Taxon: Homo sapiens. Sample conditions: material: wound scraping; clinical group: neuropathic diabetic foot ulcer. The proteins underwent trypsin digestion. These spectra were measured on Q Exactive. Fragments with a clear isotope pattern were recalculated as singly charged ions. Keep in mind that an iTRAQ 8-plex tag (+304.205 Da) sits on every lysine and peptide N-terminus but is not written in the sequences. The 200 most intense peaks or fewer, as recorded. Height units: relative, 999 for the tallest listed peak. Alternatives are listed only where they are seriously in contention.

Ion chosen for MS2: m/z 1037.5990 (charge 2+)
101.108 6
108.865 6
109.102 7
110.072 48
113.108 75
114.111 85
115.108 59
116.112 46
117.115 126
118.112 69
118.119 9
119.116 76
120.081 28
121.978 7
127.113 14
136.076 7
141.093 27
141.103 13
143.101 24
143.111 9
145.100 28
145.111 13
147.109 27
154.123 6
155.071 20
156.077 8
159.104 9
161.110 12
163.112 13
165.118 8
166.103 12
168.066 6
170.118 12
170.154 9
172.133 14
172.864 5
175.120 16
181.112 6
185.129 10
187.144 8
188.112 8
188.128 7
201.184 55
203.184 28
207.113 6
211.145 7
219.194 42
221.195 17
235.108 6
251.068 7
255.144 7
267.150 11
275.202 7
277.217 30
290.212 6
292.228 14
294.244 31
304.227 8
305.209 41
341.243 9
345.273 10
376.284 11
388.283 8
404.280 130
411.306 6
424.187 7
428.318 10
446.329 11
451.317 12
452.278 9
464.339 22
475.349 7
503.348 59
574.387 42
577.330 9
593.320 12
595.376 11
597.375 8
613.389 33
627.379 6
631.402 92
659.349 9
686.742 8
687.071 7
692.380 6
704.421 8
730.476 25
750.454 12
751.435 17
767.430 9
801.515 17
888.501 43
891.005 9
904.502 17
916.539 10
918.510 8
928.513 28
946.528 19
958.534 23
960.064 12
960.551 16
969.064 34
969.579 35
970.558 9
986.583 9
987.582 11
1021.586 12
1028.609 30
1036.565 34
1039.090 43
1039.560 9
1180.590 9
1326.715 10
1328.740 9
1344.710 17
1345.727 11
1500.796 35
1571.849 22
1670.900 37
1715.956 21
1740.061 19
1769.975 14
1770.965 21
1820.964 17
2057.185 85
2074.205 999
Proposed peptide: VVAGVANALAH(ox)KYH
Confidence: uncertain, 55%
Competing matches: none of these, uncertain, 45%
Peak assignments: 110.072 immonium H, 113.108 reporter, 114.111 reporter, 115.108 reporter, 116.112 reporter, 117.115 reporter, 118.112 reporter, 118.119 reporter, 119.116 reporter, 136.076 immonium Y, 156.077 y1, 305.209 cleaved tag, 376.284 a1, 404.280 b1, 475.349 a2, 503.348 b2, 574.387 b3, 613.389 b4-H2O, 631.402 b4, 730.476 b5, 751.435 y3, 801.515 b6, 904.502 y4, 960.064 b13(2+), 969.579 b8-NH3, 986.583 b8, 987.582 b8 iso1, 1028.609 parent-H2O(2+), 1344.710 y9, 1500.796 y11, 1571.849 y12, 1670.900 y13